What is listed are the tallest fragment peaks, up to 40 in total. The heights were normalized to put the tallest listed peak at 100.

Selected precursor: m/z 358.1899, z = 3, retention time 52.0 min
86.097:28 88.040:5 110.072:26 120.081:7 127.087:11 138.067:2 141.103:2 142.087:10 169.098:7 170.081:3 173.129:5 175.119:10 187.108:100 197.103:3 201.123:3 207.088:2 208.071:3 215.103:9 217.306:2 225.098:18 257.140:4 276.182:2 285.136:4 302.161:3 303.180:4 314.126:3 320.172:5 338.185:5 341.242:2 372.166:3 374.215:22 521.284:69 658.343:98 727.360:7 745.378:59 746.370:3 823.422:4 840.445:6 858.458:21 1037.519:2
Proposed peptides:
1. DVLSHFAQR (99%)
Modifications: none | Chemical formula: C47H73N15O14 | Theoretical neutral mass: 1071.5461 Da | Mass error: +1.6 ppm | Share of listed intensity explained: 90% | Cleavages seen: 7 of 8 | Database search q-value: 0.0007 | Protein match: Dynein axonemal assembly factor 5 (DNAAF5, Q86Y56) | Position in protein: 245-253 | Species: Homo sapiens | Neutral mass: 1071.548 Da
Annotated peaks:
175.119	y1
303.180	y2
374.215	y3
521.284	y4
658.343	y5
745.378	y6
858.458	y7
215.103	b2
727.360	y6-H2O
840.445	y7-H2O
88.040	a1
187.108	a2
173.129	internal LS-CO
197.103	internal SH-CO
201.123	internal LS
207.088	internal SH-H2O
225.098	internal SH
257.140	internal HF-CO
285.136	internal HF
320.172	internal LSH-H2O
338.185	internal LSH
372.166	internal SHF
86.097	immonium L/I
110.072	immonium H
120.081	immonium F

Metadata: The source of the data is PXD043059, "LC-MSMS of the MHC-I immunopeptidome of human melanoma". The sample was obtained from Homo sapiens. Recorded for this sample: extract: MHC class I immunoprecipitated peptides. A protease was not used on the sample before the peptides were measured. Note that the instrument was orbitrap.